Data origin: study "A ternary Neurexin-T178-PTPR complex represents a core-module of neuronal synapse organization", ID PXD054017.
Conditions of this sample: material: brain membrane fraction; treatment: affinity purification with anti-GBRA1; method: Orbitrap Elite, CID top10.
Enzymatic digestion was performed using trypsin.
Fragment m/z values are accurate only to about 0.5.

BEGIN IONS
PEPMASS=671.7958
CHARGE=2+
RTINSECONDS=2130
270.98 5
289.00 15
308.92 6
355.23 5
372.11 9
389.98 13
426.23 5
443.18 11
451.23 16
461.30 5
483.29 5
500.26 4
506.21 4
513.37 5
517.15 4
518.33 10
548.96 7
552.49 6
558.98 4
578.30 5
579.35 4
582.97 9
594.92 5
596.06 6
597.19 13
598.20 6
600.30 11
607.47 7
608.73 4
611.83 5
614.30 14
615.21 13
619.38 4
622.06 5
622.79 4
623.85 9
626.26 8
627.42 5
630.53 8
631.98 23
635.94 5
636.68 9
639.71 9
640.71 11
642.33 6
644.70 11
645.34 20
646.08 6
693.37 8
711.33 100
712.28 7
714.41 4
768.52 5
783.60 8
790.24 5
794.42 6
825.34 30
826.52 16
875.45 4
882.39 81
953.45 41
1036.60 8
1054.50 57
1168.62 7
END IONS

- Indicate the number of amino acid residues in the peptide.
  Number of residues: 11.

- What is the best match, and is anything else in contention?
  C(cam)QTAGNPYFER (high)

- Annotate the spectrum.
  451.23 -> y3, 614.30 -> y4, 711.33 -> y5, 825.34 -> y6, 882.39 -> y7, 953.45 -> y8, 1054.50 -> y9, 289.00 -> b2, 389.98 -> b3, 461.30 -> b4, 518.33 -> b5, 597.19 -> y4-NH3, 693.37 -> y5-H2O, 582.97 -> y10-H2O^2+, 270.98 -> b2-H2O, 372.11 -> b3-H2O, 443.18 -> b4-H2O, 500.26 -> b5-H2O, 598.20 -> y4-NH3 isotope, 826.52 -> y6 isotope

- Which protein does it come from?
  Dolichol kinase (Dolk, Q8R2Y3, Mus musculus), residues 97 to 107.

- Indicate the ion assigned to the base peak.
  The peak at m/z 711.33 is assigned to y5, which represents the last 5 residues (PYFER), charge 1+.